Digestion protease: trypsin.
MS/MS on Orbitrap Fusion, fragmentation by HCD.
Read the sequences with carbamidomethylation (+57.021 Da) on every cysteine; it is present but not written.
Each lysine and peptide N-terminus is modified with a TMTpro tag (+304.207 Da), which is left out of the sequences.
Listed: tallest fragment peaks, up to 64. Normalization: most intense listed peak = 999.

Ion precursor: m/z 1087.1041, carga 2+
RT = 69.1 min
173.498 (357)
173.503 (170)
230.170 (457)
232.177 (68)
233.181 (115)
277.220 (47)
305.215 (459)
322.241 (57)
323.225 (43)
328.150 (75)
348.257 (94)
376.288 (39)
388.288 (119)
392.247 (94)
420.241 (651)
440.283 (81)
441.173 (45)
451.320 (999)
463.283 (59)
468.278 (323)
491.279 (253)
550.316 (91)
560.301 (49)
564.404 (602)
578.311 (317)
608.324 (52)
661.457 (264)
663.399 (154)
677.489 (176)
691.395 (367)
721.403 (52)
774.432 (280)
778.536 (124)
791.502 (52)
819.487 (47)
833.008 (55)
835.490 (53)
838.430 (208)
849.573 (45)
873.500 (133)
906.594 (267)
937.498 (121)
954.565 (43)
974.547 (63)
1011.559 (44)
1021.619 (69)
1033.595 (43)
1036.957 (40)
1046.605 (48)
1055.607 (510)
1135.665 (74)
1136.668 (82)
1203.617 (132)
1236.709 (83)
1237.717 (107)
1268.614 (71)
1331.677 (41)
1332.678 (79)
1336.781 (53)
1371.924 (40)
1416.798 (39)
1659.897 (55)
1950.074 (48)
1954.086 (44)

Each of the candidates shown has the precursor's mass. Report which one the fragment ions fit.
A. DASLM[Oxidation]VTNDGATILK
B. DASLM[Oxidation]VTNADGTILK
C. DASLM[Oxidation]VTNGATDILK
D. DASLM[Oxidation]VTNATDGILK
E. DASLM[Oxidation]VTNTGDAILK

A - DASLM[Oxidation]VTNDGATILK. b and y ions with a match: 15 for A, 13 for B, 12 for C, 12 for D and 12 for E.

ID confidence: 99%
Matched peaks: cleaved tag 305.215; a1 392.247; b1 420.241; y1 451.320; a2 463.283; b2 491.279; a3 550.316; b3-H2O 560.301; y2 564.404; b3 578.311; a4 663.399; y3 677.489; b4 691.395; b5-CH4SO 774.432; y4 778.536; b5 838.430; y5 849.573; b6-CH4SO 873.500; y6 906.594; b6 937.498; b7-CH4SO 974.547; y7 1021.619; y8 1135.665; y8 isotope 1136.668; b9-CH4SO 1203.617; y9 1236.709; y9 isotope 1237.717; b11-CH4SO 1331.677